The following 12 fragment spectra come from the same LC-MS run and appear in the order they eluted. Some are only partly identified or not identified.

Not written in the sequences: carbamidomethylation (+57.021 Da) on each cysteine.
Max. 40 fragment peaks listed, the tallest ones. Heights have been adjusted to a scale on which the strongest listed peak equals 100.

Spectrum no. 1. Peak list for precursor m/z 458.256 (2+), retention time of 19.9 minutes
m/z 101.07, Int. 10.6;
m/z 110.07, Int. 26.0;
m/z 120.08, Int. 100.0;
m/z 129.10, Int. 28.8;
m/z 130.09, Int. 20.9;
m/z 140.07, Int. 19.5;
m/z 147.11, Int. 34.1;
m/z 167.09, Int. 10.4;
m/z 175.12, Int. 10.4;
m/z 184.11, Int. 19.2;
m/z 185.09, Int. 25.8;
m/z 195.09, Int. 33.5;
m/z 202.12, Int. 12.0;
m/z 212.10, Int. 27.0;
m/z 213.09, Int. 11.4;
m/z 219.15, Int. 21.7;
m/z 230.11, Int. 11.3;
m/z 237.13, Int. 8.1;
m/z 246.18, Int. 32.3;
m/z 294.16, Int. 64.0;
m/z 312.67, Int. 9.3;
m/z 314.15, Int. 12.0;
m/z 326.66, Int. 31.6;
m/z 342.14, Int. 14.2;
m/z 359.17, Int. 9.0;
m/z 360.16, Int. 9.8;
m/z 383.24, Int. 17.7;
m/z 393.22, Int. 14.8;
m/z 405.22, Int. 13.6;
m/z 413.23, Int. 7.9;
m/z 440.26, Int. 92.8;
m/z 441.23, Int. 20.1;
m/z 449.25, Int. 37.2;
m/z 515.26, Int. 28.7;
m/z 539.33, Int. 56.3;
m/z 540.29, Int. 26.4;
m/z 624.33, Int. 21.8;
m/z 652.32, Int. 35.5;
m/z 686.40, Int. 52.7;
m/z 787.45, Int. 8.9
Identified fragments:
y1 +K: 147.11
y2 +V: 246.18
y3 +H: 383.24
y4 +G: 440.26
y5 +V: 539.33
y6 +F: 686.40
y7 +T: 787.45
b2 +QT: 230.11
y1-H2O: 129.10
y1-NH3: 130.09
b2-H2O: 212.10
b2-NH3: 213.09
b3-H2O: 359.17
b3-NH3: 360.16
b5-H2O: 515.26
b6-H2O: 652.32
b6-H2O++: 326.66
a1: 101.07
a2: 202.12
precursor-H2O++: 449.25
int. GH-CO: 167.09
int. GH: 195.09
int. HV: 237.13
int. VGH: 294.16
int. VGHV: 393.22
int. FVGH: 441.23
H immonium: 110.07
F immonium: 120.08
Assignment: QTFVGHVK (confidence 99%)
Monoisotopic mass: 914.4974 Da

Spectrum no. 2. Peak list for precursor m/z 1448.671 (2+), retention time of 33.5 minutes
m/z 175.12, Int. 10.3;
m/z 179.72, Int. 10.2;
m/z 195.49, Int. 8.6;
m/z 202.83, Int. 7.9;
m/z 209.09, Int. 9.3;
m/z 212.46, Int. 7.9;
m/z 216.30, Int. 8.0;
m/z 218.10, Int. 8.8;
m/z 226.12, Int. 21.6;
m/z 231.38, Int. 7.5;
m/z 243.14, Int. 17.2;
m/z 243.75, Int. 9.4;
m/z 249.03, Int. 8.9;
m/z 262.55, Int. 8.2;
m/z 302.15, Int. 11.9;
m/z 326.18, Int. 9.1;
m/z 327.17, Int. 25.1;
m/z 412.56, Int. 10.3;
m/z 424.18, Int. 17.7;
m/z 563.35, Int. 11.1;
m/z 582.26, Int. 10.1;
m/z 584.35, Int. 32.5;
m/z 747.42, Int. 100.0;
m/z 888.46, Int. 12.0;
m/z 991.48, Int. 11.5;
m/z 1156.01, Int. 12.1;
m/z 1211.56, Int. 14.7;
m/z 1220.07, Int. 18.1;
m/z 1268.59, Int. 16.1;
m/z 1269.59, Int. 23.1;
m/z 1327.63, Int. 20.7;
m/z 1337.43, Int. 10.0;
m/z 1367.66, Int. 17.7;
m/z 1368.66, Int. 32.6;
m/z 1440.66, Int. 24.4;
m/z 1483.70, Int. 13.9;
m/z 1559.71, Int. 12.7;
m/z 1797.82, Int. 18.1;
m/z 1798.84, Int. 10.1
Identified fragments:
y1 +R: 175.12
y5: 584.35
y6 +Y: 747.42
y8 +ED: 991.48
y10 +GY: 1211.56
y11 +G: 1268.59
y12 +V: 1367.66
b9: 888.46
b3-H2O: 226.12
b4-H2O: 327.17
int. NK: 243.14
int. PGF: 302.15
y11 iso1: 1269.59
Assignment: GSVTNKPGFPDNEADVGGYEDYPVVNR (confidence 90%)
Monoisotopic mass: 2895.3311 Da

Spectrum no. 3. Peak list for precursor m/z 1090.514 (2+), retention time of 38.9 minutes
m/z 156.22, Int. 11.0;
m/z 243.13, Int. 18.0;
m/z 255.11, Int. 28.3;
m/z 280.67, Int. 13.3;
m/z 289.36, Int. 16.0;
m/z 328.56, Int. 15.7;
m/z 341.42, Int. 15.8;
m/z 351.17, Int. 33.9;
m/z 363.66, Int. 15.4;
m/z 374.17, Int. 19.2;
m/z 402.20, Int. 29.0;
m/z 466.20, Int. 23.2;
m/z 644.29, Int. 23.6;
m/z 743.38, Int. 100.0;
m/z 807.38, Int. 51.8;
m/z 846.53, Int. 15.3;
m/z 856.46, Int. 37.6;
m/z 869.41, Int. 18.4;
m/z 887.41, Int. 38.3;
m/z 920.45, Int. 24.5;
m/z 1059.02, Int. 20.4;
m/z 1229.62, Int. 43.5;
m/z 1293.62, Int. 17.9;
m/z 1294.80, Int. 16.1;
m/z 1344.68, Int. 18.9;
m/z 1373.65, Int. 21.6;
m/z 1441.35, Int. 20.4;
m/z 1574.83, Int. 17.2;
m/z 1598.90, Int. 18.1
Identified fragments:
y3 +M[+15.9949]GK: 351.17
y4 +D: 466.20
y7 +PMI: 807.38
y8 +L: 920.45
y11 +PFE: 1293.62
b6: 644.29
b8 +KD: 887.41
b12: 1373.65
y4-CH4SO: 402.20
y7-CH4SO: 743.38
y8-CH4SO: 856.46
y11-CH4SO: 1229.62
b3-H2O: 255.11
b8-H2O: 869.41
int. PFE: 374.17
Assignment: NGTLEEKDPFELPMIDM[+15.9949]GK (confidence 90%)
Monoisotopic mass: 2179.0177 Da

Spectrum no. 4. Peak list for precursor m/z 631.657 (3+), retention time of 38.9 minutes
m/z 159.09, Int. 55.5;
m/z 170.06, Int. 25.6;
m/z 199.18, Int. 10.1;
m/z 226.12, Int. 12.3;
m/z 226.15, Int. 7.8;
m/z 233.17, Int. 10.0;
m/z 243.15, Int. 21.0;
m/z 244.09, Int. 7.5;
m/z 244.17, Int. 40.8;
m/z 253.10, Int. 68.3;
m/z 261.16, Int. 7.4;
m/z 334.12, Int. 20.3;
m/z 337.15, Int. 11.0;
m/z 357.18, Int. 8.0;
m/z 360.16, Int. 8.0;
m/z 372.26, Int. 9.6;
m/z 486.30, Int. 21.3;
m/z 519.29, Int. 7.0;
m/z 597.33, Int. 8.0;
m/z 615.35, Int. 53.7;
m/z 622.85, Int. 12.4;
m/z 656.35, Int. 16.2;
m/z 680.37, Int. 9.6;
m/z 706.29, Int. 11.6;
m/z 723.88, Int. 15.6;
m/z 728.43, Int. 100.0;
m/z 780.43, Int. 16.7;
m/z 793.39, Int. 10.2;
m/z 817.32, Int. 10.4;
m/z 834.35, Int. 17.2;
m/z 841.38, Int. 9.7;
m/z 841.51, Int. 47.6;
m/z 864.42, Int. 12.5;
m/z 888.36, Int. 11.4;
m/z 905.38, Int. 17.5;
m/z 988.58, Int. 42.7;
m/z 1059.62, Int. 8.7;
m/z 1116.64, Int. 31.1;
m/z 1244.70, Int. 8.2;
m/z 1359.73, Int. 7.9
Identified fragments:
y2 +PK: 244.17
y3 +K: 372.26
y4 +N: 486.30
y5 +E: 615.35
y6 +L: 728.43
y7 +L: 841.51
y8 +F: 988.58
y9 +A: 1059.62
y10 +G: 1116.64
y12 +GA: 1244.70
y12++: 622.85
y13 +D: 1359.73
y13++: 680.37
y14++ +S: 723.88
y15++ +L: 780.43
b2 +WM[+15.9949]: 334.12
b6: 706.29
b8 +AG: 834.35
b9 +A: 905.38
y2-H2O: 226.15
y5-H2O: 597.33
b9-CH4SO: 841.38
int. FL-CO: 233.17
int. NK: 243.15
int. EN: 244.09
int. FL: 261.16
int. LEN: 357.18
W immonium: 159.09
Assignment: WM[+15.9949]LSDGAGAFLLENKPK (confidence 99%)
Monoisotopic mass: 1891.9502 Da

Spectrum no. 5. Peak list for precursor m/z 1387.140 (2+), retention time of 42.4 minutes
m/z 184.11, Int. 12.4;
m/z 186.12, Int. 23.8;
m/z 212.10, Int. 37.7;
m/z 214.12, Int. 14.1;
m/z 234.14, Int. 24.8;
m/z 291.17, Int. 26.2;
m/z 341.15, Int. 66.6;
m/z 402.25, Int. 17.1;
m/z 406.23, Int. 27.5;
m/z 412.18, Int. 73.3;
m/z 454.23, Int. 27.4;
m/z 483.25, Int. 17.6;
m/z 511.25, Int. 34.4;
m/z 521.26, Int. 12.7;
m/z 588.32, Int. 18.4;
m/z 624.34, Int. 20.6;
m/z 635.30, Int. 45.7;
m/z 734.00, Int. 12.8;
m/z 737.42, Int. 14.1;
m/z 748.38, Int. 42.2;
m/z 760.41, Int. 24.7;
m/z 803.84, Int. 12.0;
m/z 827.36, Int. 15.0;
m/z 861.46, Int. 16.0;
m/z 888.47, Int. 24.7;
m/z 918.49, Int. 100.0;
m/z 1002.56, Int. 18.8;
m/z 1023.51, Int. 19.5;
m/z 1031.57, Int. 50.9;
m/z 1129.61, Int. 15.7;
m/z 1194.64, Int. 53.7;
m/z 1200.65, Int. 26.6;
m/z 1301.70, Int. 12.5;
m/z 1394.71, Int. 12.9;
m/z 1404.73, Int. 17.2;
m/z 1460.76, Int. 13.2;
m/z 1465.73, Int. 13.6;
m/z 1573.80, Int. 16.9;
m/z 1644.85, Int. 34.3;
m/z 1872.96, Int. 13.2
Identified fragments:
y2 +SK: 234.14
y4 +TA: 406.23
y5 +D: 521.26
y6 +N: 635.30
y7 +I: 748.38
y8 +L: 861.46
y9 +G: 918.49
y10 +L: 1031.57
y11 +Y: 1194.64
y13 +EA: 1394.71
y12-H2O++: 624.34
int. PNE: 341.15
int. PNEA: 412.18
int. LPNE: 454.23
int. PNEAV: 511.25
Assignment: YLPNEAVSNDEM[+15.9949]EAYLGLINDTASK (confidence 90%)
Monoisotopic mass: 2772.2800 Da

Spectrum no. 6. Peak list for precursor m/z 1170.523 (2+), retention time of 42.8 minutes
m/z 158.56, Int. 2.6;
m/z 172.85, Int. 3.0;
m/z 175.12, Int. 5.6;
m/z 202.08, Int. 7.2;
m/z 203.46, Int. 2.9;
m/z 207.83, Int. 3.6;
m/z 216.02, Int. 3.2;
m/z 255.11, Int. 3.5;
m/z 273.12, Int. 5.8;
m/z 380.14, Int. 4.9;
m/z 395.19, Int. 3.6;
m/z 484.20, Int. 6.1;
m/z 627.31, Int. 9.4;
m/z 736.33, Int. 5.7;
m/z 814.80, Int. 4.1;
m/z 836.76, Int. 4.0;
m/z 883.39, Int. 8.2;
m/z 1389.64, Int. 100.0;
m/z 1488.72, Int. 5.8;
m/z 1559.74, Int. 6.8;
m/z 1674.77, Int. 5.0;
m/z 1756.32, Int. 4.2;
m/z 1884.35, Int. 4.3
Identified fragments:
y1 +R: 175.12
y7: 736.33
y8 +F: 883.39
y12: 1389.64
y13 +V: 1488.72
y14 +A: 1559.74
y15 +D: 1674.77
b2 +NS: 202.08
b3 +A: 273.12
b3-H2O: 255.11
int. TYD: 380.14
Assignment: NSAETYDAVPYFVFSNSTGDR (confidence 90%)
Monoisotopic mass: 2339.0342 Da

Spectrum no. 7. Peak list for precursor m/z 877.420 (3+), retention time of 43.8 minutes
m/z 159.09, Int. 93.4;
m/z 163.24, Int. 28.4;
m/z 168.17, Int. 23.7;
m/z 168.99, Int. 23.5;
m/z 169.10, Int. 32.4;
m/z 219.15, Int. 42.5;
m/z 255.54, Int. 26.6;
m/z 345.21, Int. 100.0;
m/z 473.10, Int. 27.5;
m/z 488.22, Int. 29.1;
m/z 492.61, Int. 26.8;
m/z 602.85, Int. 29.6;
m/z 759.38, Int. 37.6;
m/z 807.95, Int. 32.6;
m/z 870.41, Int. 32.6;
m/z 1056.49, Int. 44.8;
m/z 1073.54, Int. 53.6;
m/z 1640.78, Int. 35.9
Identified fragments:
y3 +PTK: 345.21
y7: 759.38
y10 +SVQ: 1073.54
b8: 870.41
b9 +W: 1056.49
int. PA: 169.10
W immonium: 159.09
Assignment: SFKDTYGAWPAFWSVQGNGWPTK (confidence 60%)

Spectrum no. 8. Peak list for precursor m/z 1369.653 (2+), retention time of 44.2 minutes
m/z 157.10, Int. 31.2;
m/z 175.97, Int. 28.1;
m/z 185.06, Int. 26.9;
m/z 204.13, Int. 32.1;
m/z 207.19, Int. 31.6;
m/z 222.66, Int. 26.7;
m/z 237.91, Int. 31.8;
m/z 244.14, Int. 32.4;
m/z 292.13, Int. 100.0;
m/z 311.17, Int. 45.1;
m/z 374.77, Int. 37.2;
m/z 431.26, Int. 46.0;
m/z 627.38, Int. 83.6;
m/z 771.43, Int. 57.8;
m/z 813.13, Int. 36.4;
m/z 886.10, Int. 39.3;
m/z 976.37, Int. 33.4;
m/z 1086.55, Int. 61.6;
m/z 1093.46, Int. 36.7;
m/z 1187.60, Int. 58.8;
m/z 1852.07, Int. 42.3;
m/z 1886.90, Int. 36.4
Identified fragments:
y2 +GK: 204.13
y4 +LN: 431.26
y6 +PV: 627.38
y8 +GS: 771.43
y12: 1086.55
y13 +T: 1187.60
b3 +AGY: 292.13
int. PVN: 311.17
Assignment: AGYMPVNFLTDNDITGGNSGSPVLNGK (confidence 90%)
Monoisotopic mass: 2737.3017 Da

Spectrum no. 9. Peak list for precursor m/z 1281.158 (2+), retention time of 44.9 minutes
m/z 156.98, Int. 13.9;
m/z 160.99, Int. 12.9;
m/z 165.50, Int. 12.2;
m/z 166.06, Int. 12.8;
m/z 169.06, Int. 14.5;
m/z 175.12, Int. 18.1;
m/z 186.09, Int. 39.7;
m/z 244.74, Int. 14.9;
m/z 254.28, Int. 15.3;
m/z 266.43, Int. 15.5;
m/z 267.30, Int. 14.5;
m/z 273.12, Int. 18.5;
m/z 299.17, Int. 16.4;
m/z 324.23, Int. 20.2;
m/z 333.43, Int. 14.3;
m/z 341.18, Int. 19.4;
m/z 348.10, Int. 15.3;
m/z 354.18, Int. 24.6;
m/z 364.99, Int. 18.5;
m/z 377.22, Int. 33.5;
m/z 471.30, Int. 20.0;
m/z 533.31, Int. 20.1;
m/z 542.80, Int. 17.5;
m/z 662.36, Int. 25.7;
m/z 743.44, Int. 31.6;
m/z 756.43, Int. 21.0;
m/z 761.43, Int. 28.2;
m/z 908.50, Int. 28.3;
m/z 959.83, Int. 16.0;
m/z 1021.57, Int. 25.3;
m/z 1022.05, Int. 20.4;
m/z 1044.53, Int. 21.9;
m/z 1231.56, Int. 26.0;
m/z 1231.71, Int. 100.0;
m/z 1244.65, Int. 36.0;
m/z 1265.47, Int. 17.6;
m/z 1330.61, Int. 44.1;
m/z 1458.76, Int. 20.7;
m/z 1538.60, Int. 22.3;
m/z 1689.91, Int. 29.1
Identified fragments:
y3 +MVK: 377.22
y5 +GV: 533.31
y6 +E: 662.36
y7 +V: 761.43
y8 +F: 908.50
y9 +L: 1021.57
y11 +PI: 1231.71
y15: 1689.91
b2 +AN: 186.09
b3 +S: 273.12
b11: 1231.56
b12 +V: 1330.61
y18-H2O++: 1022.05
b2-NH3: 169.06
int. PIL: 324.23
int. PILF: 471.30
Assignment: ANSLDENKTEEVPILFVEGVMVK (confidence 99%)
Monoisotopic mass: 2560.3095 Da

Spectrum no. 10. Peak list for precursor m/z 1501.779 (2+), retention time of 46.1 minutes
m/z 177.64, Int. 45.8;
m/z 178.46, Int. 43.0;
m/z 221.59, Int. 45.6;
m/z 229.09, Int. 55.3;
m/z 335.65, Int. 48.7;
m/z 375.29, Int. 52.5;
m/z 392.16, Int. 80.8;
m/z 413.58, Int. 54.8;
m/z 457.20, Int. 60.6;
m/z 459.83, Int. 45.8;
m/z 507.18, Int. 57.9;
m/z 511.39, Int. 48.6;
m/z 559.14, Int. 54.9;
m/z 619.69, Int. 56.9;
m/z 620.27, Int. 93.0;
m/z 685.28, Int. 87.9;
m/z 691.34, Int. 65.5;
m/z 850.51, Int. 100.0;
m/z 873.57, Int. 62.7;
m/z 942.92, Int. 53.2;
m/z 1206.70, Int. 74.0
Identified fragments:
y7: 850.51
y11: 1206.70
b4: 457.20
b5 +Y: 620.27
int. NNY: 392.16
int. DNNY: 507.18
Assignment: LDNNYVLPFNTFTQEGVTVSKVELFK (confidence 60%)

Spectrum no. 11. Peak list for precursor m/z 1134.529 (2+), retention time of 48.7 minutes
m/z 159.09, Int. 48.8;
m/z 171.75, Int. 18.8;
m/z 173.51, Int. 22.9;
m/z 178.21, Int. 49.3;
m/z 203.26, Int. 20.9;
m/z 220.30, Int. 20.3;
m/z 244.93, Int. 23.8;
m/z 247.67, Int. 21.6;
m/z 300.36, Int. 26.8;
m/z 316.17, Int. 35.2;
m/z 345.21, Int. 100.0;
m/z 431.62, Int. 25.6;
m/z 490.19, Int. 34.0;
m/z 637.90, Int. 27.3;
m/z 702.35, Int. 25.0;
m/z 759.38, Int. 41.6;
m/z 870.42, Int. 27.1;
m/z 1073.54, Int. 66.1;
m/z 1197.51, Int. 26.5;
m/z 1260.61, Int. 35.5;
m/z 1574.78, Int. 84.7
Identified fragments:
y3 +PTK: 345.21
y7: 759.38
y10 +SVQ: 1073.54
y14: 1574.78
y8-NH3: 870.42
b5-H2O: 490.19
int. PAF: 316.17
W immonium: 159.09
Assignment: DTYGAWPAFWSVQGNGWPTK (confidence 90%)
Monoisotopic mass: 2267.0436 Da

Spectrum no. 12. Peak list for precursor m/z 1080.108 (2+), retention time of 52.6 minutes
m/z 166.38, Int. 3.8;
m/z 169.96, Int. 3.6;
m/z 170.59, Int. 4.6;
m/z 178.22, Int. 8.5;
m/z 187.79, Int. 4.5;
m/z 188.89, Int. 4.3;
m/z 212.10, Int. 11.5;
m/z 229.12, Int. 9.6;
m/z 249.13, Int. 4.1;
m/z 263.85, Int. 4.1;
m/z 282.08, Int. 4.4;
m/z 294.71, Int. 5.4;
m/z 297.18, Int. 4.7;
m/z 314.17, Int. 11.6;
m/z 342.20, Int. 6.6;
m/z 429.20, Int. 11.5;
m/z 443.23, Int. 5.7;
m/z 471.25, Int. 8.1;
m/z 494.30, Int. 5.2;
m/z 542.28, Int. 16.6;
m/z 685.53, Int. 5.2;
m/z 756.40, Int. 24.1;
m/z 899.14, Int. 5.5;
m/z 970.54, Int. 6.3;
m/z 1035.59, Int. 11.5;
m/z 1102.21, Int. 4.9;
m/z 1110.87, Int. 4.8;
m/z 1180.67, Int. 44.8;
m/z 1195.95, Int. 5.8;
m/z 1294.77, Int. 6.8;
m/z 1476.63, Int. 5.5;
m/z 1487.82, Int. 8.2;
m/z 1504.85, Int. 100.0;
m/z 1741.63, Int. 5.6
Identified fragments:
y7: 756.40
y9 +TL: 970.54
y11 +PI: 1180.67
y14 +PNL: 1504.85
b2 +DL: 229.12
b3 +I: 342.20
b4 +E: 471.25
b5 +A: 542.28
y14-NH3: 1487.82
int. PN: 212.10
int. IEA: 314.17
Assignment: DLIEAIPNLPITLPANELGR (confidence 90%)
Monoisotopic mass: 2158.1998 Da

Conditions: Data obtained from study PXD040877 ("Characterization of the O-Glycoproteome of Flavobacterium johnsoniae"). Sample species: Flavobacterium johnsoniae UW101. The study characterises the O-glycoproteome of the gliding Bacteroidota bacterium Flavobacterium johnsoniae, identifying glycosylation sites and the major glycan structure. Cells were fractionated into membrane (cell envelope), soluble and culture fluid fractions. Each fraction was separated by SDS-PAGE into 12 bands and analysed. Experimental condition: strain: UW101; extract: SDS-PAGE gel bands, trypsin digest. Protein digestion was performed with trypsin. The experiment used Orbitrap Fusion Lumos as its mass spectrometer.